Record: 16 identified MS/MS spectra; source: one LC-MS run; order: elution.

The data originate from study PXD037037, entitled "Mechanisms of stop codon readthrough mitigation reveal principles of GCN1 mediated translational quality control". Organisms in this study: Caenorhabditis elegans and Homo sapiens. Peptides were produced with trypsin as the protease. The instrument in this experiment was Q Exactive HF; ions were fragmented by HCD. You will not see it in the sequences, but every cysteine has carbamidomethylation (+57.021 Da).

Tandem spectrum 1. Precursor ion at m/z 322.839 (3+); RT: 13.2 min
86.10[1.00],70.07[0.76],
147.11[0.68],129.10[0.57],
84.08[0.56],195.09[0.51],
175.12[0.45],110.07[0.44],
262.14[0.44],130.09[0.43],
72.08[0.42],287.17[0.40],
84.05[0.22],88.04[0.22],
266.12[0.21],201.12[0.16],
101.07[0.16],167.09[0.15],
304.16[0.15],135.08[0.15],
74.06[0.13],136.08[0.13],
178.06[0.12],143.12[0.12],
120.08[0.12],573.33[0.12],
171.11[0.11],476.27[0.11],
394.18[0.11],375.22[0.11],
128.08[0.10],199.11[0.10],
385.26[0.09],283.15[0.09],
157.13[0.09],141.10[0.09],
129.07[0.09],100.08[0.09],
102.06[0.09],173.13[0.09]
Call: AGHQPTIDK (confidence 99%)
Molecular formula: C41H67N13O14; Calculated monoisotopic mass: 965.4930 Da; Matched intensity: 75%; Order not shown by the fragments: A1-G2
Assigned peaks: imm. L/I (86.10), imm. P (70.07), y1 (147.11), y1-H2O (129.10), imm. K-NH3 (84.08), internal GH (195.09), imm. H (110.07), y2 (262.14), y1-NH3 (130.09), y5 2+ (287.17), imm. Q-NH3 (84.05), imm. D (88.04), b3 (266.12), a2 (101.07), internal GH-CO (167.09), y1 2+ (74.06), y5 (573.33), internal PT-CO (171.11), y4 (476.27), b4 (394.18), y3 (375.22), internal PT (199.11), b2 (129.07)

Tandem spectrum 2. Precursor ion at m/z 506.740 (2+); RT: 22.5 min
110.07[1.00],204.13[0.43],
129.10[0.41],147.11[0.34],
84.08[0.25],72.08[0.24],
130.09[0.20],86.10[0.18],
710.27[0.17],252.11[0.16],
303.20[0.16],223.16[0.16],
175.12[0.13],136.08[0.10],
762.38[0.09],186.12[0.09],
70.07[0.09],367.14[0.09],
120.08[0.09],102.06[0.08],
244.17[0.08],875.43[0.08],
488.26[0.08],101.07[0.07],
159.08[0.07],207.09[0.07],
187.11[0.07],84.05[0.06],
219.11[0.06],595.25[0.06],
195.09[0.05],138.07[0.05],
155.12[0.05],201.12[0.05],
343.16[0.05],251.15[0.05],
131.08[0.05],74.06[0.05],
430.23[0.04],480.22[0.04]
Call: HNDLDDVGK (confidence 99%)
Molecular formula: C41H65N13O17; Calculated monoisotopic mass: 1011.4621 Da; Matched intensity: 70%; Order not shown by the fragments: H1-N2
Assigned peaks: imm. H (110.07), y2 (204.13), y1-H2O (129.10), y1 (147.11), imm. K-NH3 (84.08), imm. V (72.08), y1-NH3 (130.09), imm. L/I (86.10), b6 (710.27), b2 (252.11), y3 (303.20), y2-H2O (186.12), b3 (367.14), y2-NH3 (187.11), b5 (595.25), internal NDL (343.16), b4 (480.22)

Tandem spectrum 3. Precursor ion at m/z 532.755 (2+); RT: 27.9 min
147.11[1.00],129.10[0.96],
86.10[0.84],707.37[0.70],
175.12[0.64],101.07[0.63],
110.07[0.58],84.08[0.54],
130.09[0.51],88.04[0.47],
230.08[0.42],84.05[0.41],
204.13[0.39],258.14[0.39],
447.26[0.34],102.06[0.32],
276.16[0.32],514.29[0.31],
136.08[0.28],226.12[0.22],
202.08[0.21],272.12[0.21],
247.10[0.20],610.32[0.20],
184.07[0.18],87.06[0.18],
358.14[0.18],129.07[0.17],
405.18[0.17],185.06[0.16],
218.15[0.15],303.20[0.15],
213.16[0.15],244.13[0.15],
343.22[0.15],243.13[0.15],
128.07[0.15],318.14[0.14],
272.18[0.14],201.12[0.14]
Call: NDQPYGSVGK (confidence 99%)
Molecular formula: C45H69N13O17; Calculated monoisotopic mass: 1063.4934 Da; Matched intensity: 61%; Order not shown by the fragments: N1-D2, G6-S7
Assigned peaks: y1 (147.11), y1-H2O (129.10), y7 (707.37), imm. Q (101.07), imm. K-NH3 (84.08), y1-NH3 (130.09), imm. D (88.04), b2 (230.08), imm. Q-NH3 (84.05), y2 (204.13), y5 (447.26), imm. Y (136.08), internal GSV-H2O (226.12), a2 (202.08), y6 (610.32), a1 (87.06), b3 (358.14), internal PYGS (405.18), y3 (303.20), internal GSV (244.13), internal PYG (318.14)

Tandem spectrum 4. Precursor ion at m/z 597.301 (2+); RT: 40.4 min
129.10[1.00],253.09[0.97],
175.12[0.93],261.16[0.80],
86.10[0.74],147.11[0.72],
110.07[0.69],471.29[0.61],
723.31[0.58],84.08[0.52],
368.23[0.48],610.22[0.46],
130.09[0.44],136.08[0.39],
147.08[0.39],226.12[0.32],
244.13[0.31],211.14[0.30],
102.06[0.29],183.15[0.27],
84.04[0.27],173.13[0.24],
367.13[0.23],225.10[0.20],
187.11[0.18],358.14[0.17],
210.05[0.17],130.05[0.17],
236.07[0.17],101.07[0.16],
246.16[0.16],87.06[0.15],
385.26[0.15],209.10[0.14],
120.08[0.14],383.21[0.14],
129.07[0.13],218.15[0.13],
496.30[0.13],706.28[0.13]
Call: DHNNELPINK (confidence 99%)
Molecular formula: C50H80N16O18; Calculated monoisotopic mass: 1192.5836 Da; Matched intensity: 68%; Order not shown by the fragments: D1-H2, N4-E5, P7-I8
Assigned peaks: y1-H2O (129.10), b2 (253.09), y2 (261.16), imm. L/I (86.10), y1 (147.11), imm. H (110.07), y4 (471.29), b6 (723.31), imm. K-NH3 (84.08), b5 (610.22), y1-NH3 (130.09), y2-NH3 (244.13), internal LP (211.14), imm. E (102.06), internal LP-CO (183.15), imm. E-H2O (84.04), b3 (367.13), a2 (225.10), internal NNE (358.14), imm. N (87.06), b6-NH3 (706.28)

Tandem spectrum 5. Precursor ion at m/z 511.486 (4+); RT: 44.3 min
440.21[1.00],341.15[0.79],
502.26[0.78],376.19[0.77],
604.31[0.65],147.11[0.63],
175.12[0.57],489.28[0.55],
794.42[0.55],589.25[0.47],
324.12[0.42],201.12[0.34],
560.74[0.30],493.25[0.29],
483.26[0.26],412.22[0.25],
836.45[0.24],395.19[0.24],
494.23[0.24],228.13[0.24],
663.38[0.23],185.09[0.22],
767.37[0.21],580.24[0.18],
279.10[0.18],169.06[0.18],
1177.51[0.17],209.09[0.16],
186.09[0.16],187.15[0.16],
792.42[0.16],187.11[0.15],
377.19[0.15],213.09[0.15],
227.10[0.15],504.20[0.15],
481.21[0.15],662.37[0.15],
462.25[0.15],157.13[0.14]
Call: GIHGEHSESEGGVYDISNR (confidence 90%)
Molecular formula: C84H127N27O33; Calculated monoisotopic mass: 2041.9090 Da; Matched intensity: 31%; Order not shown by the fragments: G1-E5, H6-G11, S17-N18
Assigned peaks: y3 (376.19), y5 (604.31), y1 (175.12), y4 (489.28), b12 2+ (589.25), b11 2+ (560.74), b5 (494.23), y6 (767.37), b12-H2O 2+ (580.24)

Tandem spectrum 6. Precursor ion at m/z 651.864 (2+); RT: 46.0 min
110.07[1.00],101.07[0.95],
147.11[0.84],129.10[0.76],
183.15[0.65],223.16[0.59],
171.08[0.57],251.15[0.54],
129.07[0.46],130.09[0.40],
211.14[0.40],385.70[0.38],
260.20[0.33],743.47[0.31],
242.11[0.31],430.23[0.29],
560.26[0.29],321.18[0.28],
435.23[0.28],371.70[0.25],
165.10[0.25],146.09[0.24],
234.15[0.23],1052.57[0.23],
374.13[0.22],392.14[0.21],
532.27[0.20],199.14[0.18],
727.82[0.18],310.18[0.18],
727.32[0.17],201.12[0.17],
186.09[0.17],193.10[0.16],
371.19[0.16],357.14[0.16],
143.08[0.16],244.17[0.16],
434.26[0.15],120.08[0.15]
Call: HLDGHPLVLSSK (confidence 99%)
Molecular formula: C58H95N17O17; Calculated monoisotopic mass: 1301.7092 Da; Matched intensity: 57%; Order not shown by the fragments: H1-L2, D3-H5, P6-L7
Assigned peaks: imm. H (110.07), y1 (147.11), y1-H2O (129.10), internal PL-CO (183.15), a2 (223.16), b2 (251.15), y1-NH3 (130.09), internal PL (211.14), b7 2+ (385.70), y7 (743.47), b5 (560.26), y3 (321.18), b8 2+ (435.23), y2 (234.15), y10 (1052.57), a5 (532.27), internal LS (201.12), y4 (434.26)

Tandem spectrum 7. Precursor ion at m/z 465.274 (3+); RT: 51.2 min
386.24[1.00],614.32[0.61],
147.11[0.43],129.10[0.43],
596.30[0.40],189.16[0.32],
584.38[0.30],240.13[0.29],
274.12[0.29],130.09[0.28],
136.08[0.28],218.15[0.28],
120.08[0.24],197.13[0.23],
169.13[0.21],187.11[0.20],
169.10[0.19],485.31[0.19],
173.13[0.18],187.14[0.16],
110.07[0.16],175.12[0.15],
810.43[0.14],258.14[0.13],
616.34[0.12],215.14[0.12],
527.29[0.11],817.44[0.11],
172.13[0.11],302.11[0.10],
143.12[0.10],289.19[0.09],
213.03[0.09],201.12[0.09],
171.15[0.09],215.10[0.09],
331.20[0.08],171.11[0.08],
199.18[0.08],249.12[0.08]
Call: KPETASPVVVPAAK (confidence 98%)
Molecular formula: C63H108N16O19; Calculated monoisotopic mass: 1392.7977 Da; Matched intensity: 61%; Order not shown by the fragments: K1-A5, P7-V8
Assigned peaks: y4 (386.24), b6 (614.32), y1 (147.11), y1-H2O (129.10), b6-H2O (596.30), y6 (584.38), internal PAA (240.13), y1-NH3 (130.09), y2 (218.15), internal PV (197.13), internal PV-CO (169.13), b3-H2O 2+ (169.10), y5 (485.31), b8 (810.43), b5 (527.29), y3 (289.19), y2-NH3 (201.12)

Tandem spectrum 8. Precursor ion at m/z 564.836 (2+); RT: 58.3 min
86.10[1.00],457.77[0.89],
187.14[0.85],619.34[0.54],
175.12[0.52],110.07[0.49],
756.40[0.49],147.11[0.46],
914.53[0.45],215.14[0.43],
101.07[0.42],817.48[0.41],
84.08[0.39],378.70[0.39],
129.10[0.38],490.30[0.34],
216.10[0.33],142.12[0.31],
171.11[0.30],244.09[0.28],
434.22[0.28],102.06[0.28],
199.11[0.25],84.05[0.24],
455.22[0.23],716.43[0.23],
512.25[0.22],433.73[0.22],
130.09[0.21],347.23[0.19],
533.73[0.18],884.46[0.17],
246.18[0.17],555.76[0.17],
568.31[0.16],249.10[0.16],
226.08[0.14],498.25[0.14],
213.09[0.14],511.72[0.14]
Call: ITPTQQITVK (confidence 99%)
Molecular formula: C50H89N13O16; Calculated monoisotopic mass: 1127.6550 Da; Matched intensity: 52%; Order not shown by the fragments: I1-T2, Q5-I7
Assigned peaks: imm. L/I (86.10), y8 2+ (457.77), a2 (187.14), y1 (147.11), y8 (914.53), b2 (215.14), imm. Q (101.07), y7 (817.48), imm. K-NH3 (84.08), y1-H2O (129.10), imm. Q-NH3 (84.05), internal PTQQ (455.22), y6 (716.43), y1-NH3 (130.09), y3 (347.23), y2 (246.18), internal PTQQI (568.31)

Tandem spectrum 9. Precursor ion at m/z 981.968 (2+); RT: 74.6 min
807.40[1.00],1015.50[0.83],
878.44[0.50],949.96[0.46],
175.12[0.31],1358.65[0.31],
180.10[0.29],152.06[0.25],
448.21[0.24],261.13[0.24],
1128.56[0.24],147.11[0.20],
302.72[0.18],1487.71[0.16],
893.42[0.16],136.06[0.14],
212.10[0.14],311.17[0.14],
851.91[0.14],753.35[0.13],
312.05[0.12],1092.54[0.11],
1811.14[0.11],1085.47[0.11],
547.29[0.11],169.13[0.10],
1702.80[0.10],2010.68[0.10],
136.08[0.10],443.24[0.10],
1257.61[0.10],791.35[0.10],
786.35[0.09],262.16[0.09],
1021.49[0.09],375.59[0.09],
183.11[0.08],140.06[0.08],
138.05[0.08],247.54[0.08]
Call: IM(+15.99)NTETEIHAPYVSGER (confidence 99%)
Molecular formula: C83H131N23O30S; Calculated monoisotopic mass: 1961.9153 Da; Matched intensity: 64%; Order not shown by the fragments: I1-M2, N3-T4, P11-Y12, S14-E16
Assigned peaks: y7 (807.40), y9 (1015.50), y8 (878.44), p-CH4SO 2+ (949.96), y1 (175.12), y12 (1358.65), y4 (448.21), b2 (261.13), y10 (1128.56), y13 (1487.71), b3-CH4SO (311.17), y15 2+ (851.91), b10-CH4SO (1092.54), y5 (547.29), y15 (1702.80), imm. Y (136.08), y11 (1257.61), b9-CH4SO (1021.49)

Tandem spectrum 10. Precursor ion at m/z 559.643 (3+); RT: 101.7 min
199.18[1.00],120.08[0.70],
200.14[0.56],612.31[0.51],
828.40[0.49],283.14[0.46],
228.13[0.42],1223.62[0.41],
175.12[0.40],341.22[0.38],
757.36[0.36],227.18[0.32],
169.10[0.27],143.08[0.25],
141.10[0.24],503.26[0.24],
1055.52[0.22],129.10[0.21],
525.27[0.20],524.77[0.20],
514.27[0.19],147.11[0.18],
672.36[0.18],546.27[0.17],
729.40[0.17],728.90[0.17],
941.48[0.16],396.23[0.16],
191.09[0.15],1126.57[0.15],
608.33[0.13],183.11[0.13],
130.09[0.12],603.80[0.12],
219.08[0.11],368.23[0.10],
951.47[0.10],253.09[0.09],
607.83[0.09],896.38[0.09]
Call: IINLPANLANETTHR (confidence 99%)
Molecular formula: C72H121N23O23; Calculated monoisotopic mass: 1675.9006 Da; Matched intensity: 64%; Order not shown by the fragments: N10-E11, T12-H14
Assigned peaks: a2 (199.18), internal IN-CO (200.14), y11 2+ (612.31), y7 (828.40), internal PAN (283.14), internal IN (228.13), y11 (1223.62), y1 (175.12), b3 (341.22), y6 (757.36), b2 (227.18), internal PA (169.10), internal PA-CO (141.10), y9 (1055.52), y4 (514.27), y8 (941.48), internal NLPA (396.23), y10 (1126.57), y11-NH3 2+ (603.80)

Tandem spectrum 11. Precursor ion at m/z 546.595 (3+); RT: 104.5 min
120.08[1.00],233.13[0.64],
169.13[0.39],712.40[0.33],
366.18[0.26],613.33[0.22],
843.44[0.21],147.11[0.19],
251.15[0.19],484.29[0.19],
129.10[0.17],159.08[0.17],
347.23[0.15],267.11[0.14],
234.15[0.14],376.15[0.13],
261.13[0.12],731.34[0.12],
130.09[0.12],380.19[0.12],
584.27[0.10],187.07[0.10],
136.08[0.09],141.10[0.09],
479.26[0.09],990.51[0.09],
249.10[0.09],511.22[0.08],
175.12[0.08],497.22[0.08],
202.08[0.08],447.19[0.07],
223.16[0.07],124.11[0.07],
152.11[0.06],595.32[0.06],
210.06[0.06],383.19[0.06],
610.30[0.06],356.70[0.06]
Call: M(+15.99)IDASNFMVEHLSK (confidence 99%)
Molecular formula: C70H112N18O23S2; Calculated monoisotopic mass: 1636.7589 Da; Matched intensity: 85%; Order not shown by the fragments: M1-I2, S5-N6
Assigned peaks: imm. F (120.08), a2 (233.13), y6 (712.40), internal VEH (366.18), y5 (613.33), y7 (843.44), y1 (147.11), internal HL (251.15), y4 (484.29), y1-H2O (129.10), internal AS (159.08), y3 (347.23), internal EH (267.11), y2 (234.15), b3 (376.15), b2 (261.13), b7-CH4SO (731.34), y1-NH3 (130.09), internal EHL (380.19), b6-CH4SO (584.27), internal DA (187.07), internal VEHL (479.26), y8 (990.51), internal EH-H2O (249.10), internal MVEH (497.22), internal SN (202.08), b4 (447.19), internal HL-CO (223.16), y5-H2O (595.32), b4-CH4SO (383.19), y6 2+ (356.70)

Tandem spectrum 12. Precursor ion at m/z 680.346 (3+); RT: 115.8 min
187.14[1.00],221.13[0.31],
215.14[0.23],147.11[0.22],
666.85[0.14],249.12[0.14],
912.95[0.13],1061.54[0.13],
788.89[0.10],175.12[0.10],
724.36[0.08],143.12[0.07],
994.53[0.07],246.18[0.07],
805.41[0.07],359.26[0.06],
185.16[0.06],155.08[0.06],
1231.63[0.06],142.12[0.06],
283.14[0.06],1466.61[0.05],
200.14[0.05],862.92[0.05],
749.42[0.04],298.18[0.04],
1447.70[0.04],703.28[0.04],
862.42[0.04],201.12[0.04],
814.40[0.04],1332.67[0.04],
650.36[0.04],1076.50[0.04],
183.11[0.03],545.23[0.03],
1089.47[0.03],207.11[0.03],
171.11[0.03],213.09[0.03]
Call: TITFEDTGIGMNREDLVK (confidence 99%)
Molecular formula: C87H143N23O31S; Calculated monoisotopic mass: 2038.0041 Da; Matched intensity: 75%; Order not shown by the fragments: T1-I2, G8-I9, G10-D15
Assigned peaks: a2 (187.14), internal TF-CO (221.13), b2 (215.14), y1 (147.11), y12 2+ (666.85), internal TF (249.12), y16 2+ (912.95), y9 (1061.54), y14 2+ (788.89), y13 2+ (724.36), internal GI-CO (143.12), y2 (246.18), y3 (359.26), y11 (1231.63), y15 2+ isotope (862.92), b3-H2O (298.18), y13 (1447.70), y15 2+ (862.42), y12 (1332.67), internal GI (171.11)

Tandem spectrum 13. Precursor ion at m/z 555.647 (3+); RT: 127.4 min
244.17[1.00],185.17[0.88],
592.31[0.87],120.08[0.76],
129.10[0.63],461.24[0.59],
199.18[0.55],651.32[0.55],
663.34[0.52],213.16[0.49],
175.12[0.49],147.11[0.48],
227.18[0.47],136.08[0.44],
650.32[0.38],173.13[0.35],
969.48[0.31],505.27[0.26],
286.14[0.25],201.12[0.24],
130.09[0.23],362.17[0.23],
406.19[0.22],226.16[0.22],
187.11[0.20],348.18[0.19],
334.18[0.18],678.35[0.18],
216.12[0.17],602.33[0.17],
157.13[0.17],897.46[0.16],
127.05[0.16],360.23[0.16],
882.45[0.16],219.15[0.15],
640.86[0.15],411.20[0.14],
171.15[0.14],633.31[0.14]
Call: GDIVTAEHIVTSVVPK (confidence 90%)
Molecular formula: C74H125N19O24; Calculated monoisotopic mass: 1663.9145 Da; Matched intensity: 21%; Order not shown by the fragments: G1-I3, T5-V14
Assigned peaks: y2 (244.17), y1-H2O (129.10), y1 (147.11), b3 (286.14), y1-NH3 (130.09), y2-H2O (226.16), y12 2+ (640.86)

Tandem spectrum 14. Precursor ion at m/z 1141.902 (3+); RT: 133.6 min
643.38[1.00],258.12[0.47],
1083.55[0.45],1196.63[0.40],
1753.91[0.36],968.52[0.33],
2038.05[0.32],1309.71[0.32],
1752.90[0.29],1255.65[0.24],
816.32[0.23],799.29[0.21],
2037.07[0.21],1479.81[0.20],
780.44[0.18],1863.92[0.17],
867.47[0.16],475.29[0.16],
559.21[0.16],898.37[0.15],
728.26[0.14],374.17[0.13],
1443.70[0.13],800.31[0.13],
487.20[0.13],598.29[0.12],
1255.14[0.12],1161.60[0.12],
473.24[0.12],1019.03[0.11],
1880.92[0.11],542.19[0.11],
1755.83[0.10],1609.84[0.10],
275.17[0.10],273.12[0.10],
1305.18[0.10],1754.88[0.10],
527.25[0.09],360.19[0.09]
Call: AWNDSGNAVTSANVGVQGSEGLLLDTSHPASLQK (confidence 90%)
Molecular formula: C145H231N43O53; Calculated monoisotopic mass: 3422.6702 Da; Matched intensity: 77%; Order not shown by the fragments: A1-W2, N3-D4, S5-A8, T10-V14, G15-Q17, G18-E20, G21-L22, P29-A30, S31-L32, Q33-K34
Assigned peaks: y6 (643.38), b2 (258.12), y10 (1083.55), y11 (1196.63), y17 isotope (1753.91), y9 (968.52), y12 (1309.71), y17 (1752.90), y25 2+ isotope (1255.65), b8 (816.32), b8-NH3 (799.29), y20 (2037.07), y14 (1479.81), y7 (780.44), y18-NH3 (1863.92), y8 (867.47), y4 (475.29), b9-NH3 (898.37), b7-NH3 (728.26), internal TSAN (374.17), b4 (487.20), y25 2+ (1255.14), y20 2+ (1019.03), y2 (275.17), internal SAN (273.12)

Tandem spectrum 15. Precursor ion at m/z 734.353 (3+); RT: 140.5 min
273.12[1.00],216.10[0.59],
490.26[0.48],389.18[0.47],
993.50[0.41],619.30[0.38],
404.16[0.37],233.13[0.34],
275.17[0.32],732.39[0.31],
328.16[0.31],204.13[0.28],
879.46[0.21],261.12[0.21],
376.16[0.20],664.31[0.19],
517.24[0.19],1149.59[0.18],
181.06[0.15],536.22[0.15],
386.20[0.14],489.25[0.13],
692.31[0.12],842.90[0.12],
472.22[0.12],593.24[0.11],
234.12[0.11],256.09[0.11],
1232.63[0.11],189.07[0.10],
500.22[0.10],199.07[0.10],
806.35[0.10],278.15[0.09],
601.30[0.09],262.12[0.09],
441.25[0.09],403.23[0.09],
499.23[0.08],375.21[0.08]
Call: SQGMIPYQM(+15.99)GVNFLESQAGK (confidence 99%)
Molecular formula: C95H149N25O31S2; Calculated monoisotopic mass: 2200.0293 Da; Matched intensity: 87%; Order not shown by the fragments: S1-Q2, P6-M9, G10-V11, G19-K20
Assigned peaks: b3 (273.12), b2 (216.10), y5 (490.26), internal PYQ (389.18), y9 (993.50), y6 (619.30), b4 (404.16), internal PY-CO (233.13), y3 (275.17), y7 (732.39), y2 (204.13), y8 (879.46), internal PY (261.12), a4 (376.16), b5 (517.24), y11 (1149.59), internal PYQM(+15.99) (536.22), y4-NH3 (386.20), a5 (489.25), internal PYQM(+15.99)GV (692.31), y15 2+ (842.90), internal PYQM(+15.99)G (593.24), internal NF-CO (234.12), b3-NH3 (256.09), y12-CH4SO (1232.63), internal GM (189.07), b5-NH3 (500.22), b2-NH3 (199.07), y6-H2O (601.30), internal NF (262.12), y4 (403.23), b5-H2O (499.23)

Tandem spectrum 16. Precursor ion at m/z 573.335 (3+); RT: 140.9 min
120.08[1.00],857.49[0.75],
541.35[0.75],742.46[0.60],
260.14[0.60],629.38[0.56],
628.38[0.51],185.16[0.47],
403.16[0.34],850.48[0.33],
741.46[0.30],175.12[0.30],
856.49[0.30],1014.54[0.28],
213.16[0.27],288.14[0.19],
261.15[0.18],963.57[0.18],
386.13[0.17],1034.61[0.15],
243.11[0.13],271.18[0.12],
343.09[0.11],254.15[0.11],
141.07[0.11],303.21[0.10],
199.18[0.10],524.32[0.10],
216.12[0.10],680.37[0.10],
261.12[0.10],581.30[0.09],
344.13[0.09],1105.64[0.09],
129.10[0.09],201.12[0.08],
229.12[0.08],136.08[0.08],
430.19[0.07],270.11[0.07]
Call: VLIDTAAALGLVYDRK (confidence 99%)
Molecular formula: C78H132N20O23; Calculated monoisotopic mass: 1716.9774 Da; Matched intensity: 19%; Order not shown by the fragments: V1-L2, I3-A6, G10-L11, Y13-D14, R15-K16
Assigned peaks: a2 (185.16), y7 (850.48), b2 (213.16), y8 (963.57), y9 (1034.61), y2 (303.21), y5 (680.37), y4 (581.30), y10 (1105.64), y1-H2O (129.10), imm. Y (136.08)